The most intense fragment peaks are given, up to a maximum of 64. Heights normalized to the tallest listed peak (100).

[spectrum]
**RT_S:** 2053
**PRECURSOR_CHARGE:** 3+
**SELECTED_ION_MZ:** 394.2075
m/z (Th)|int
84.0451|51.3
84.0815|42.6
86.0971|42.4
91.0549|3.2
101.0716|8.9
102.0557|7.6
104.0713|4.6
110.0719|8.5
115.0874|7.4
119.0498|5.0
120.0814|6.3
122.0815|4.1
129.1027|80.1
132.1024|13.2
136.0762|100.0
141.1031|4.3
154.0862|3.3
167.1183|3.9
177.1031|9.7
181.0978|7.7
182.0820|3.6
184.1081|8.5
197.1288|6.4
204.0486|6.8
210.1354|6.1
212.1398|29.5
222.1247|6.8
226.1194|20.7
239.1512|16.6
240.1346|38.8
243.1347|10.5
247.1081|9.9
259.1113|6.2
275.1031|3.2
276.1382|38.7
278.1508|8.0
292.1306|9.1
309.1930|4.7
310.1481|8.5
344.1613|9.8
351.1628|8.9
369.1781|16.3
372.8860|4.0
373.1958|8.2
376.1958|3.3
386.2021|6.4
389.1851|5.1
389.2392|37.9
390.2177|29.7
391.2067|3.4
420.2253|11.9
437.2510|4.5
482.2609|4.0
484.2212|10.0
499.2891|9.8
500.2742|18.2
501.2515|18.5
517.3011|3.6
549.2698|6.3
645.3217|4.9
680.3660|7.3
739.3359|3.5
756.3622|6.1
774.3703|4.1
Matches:
1. KM(+15.99)PQYQKEL (99%)
Molecular formula: C52H85N13O16S; Calculated monoisotopic mass: 1179.5958 Da; Mass error: +4.1 ppm; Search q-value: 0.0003; Residues whose order the peaks leave open: K1-M2, K7-E8
Peak identities:
immonium E-18	84.0451
immonium K-17	84.0815
immonium L/I	86.0971
immonium Q	101.0716
immonium E	102.0557
y1	132.1024
immonium Y	136.0762
b2-64	212.1398
y2-18	243.1347
b2-17	259.1113
b2	276.1382
b3-64	309.1930
b3	373.1958
internal QKE	386.2021
internal PQY	389.1851
y3	389.2392
internal YQK	420.2253
b4-64	437.2510
b4-17	484.2212
y4-18	499.2891
y4-17	500.2742
b4	501.2515
y4	517.3011
internal YQKE	549.2698
y5	680.3660
b6-18	774.3703

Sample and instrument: The sample was prepared from Homo sapiens. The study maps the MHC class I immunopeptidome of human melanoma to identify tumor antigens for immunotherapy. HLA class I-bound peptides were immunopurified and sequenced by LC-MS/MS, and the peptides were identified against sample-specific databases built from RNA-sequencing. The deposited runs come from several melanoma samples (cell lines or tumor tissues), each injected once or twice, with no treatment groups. Sample conditions: extract: MHC class I immunoprecipitated peptides. The samples were not digested with a protease. Data acquired on orbitrap.